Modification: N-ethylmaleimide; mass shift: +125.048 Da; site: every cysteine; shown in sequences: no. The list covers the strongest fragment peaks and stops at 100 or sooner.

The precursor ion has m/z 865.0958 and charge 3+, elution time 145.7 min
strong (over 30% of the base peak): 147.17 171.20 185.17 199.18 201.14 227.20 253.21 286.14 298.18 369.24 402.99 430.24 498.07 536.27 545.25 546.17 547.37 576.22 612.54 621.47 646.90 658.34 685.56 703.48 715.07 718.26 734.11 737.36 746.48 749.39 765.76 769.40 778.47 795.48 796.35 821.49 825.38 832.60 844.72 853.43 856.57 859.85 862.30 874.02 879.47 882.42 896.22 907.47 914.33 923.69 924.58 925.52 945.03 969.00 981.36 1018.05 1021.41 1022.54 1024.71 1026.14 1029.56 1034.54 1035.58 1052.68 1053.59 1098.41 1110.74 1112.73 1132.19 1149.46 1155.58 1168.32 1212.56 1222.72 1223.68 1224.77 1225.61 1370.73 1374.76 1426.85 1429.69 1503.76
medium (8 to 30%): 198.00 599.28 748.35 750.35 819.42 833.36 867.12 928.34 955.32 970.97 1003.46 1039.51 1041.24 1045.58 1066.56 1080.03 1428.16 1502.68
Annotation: y1 at 147.17, y4 at 430.24, y5 at 545.25, y6 at 658.34, y7 at 795.48, y8 at 924.58, y9 at 1052.68, y11 at 1222.72, y12++ at 685.56, y13 at 1426.85, y15++ at 844.72, y17++ at 923.69, y18++ at 981.36, y19++ at 1024.71, y20++ at 1098.41, b1 at 171.20, b6 at 748.35, b13++ at 715.07, b9-NH3 at 1003.46, y8 13C at 925.52, y9 13C at 1053.59, y11 13C at 1223.68
First choice: [Acetyl]-KNNFSDTGNFGFGIQEHIDLGIK 0.75; else none of these 0.25
Neutral mass: 2592.266 Da

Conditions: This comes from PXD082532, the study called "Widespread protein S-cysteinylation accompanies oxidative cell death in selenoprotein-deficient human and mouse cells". Organisms in this study: Homo sapiens and Mus musculus. Protease: trypsin. Mass spectrometer Orbitrap Fusion Lumos, fragmentation HCD. Fragments were measured at unit resolution, so match them within 0.5 m/z.